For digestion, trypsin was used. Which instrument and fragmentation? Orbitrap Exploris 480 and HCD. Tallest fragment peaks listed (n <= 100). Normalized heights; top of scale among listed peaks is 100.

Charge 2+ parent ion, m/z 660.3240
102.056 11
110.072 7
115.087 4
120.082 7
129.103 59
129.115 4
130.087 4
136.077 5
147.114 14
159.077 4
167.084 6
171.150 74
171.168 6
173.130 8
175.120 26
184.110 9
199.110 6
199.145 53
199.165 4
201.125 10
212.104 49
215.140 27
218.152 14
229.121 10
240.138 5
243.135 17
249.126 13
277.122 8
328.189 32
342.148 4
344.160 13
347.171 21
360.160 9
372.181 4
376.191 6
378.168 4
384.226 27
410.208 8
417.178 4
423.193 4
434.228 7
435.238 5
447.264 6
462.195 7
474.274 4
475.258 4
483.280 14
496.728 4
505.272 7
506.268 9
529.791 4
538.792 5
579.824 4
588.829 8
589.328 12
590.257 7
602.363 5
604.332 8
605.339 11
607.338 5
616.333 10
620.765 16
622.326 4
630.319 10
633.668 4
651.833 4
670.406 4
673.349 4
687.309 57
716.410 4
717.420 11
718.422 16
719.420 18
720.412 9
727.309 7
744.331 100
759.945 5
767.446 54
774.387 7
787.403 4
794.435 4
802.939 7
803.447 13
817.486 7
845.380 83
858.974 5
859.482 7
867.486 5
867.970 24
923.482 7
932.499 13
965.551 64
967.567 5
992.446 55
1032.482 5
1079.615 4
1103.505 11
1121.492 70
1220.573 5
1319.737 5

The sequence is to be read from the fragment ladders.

Precursor at m/z 660.3240 and 2+, hence neutral mass 1318.633 Da.

y ions: C-terminus first, starting mass water plus a proton (19.018):
y1 175.120: +156.102 = R
y3 347.171: +172.051 = perhaps D + G (order unknown)
y4 462.195: +115.024 = D
y? 590.257: +128.062 = perhaps Q, or A + G (order unknown)
y? 687.309: +97.052 = P
y? 744.331: +57.022 = G
y? 845.380: +101.049 = T
y? 992.446: +147.066 = F
y? 1121.492: +129.046 = E
From the final y ion to the whole peptide (MH+): 198.15 = tentatively V + V

Start at 1.007 (a proton) and follow the b series from the N-terminus:
b2 199.145: +198.138 = tentatively V + V
b3 328.189: +129.044 = E
b4 475.258: +147.069 = F
b? 787.403: +312.145 = a gap, left open

Between the cleavages of b 787.403 and y 590.257, by the precursor mass: 57.01 = G
Between the cleavages of b 787.403 and y 462.195, by the precursor mass: 71.05 = A

Result: [198.138 Da]EFTGPGAD[172.051 Da]R, incomplete where a mass is shown.

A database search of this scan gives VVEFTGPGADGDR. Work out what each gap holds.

198.138: VV, 198.137 by calculation
172.051: GD, 172.048 by calculation
Total: 1318.615 Da calculated, 1318.633 Da from the precursor.

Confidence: 0.90
Peak identities: imm E = 102.056; imm F = 120.082; imm R = 129.115; internal TG = 159.077; a2 = 171.150; y1 = 175.120; b2 = 199.145; internal VE-28 = 201.125; internal GPG = 212.104; internal VE = 229.121; internal FT = 249.126; internal EF = 277.122; b3 = 328.189; y7^2+ = 344.160; y3 = 347.171; internal EFT-18 = 360.160; internal VEF = 376.191; internal EFT = 378.168; y9^2+ = 423.193; a4 = 447.264; y4 = 462.195; b4 = 475.258; y10^2+ = 496.728; y6 = 590.257; y7 = 687.309; y8-17 = 727.309; y8 = 744.331; b8 = 787.403; y9 = 845.380; y10 = 992.446; y11 = 1121.492